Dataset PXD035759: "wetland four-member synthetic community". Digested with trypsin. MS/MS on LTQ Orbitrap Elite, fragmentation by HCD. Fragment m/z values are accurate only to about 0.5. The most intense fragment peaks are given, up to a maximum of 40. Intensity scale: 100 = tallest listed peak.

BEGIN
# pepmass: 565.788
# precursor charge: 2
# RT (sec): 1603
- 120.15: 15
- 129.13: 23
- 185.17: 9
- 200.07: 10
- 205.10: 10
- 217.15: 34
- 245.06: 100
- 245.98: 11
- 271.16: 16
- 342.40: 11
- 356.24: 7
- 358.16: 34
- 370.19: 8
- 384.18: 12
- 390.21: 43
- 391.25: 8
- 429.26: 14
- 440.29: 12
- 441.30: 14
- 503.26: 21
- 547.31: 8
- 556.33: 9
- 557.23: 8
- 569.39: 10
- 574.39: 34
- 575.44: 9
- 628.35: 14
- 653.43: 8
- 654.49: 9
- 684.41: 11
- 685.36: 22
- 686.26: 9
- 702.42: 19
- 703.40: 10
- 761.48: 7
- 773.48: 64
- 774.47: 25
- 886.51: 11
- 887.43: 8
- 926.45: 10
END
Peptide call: DEIAQAIKGAD
How sure: 0.99
PTMs: none
Formula: C47H79N13O19
Explained intensity: 72%
Cleavages seen: 7 of 10
Peptide ends: one end was not made by the enzyme
Order not shown by the fragments: D1-E2, K8-G9, A10-D11
Fragment annotation:
205.10,y2+
217.15,a2+
245.06,b2+
358.16,b3+
390.21,y4+
391.25,y4+ isotope
429.26,b4+
503.26,y5+
556.33,y6-H2O+
574.39,y6+
575.44,y6+ isotope
628.35,b6+
684.41,y7-H2O+
685.36,y7-NH3+
686.26,y7-NH3+ isotope
702.42,y7+
703.40,y7+ isotope
773.48,y8+
774.47,y8+ isotope
886.51,y9+
887.43,y9+ isotope
926.45,b9+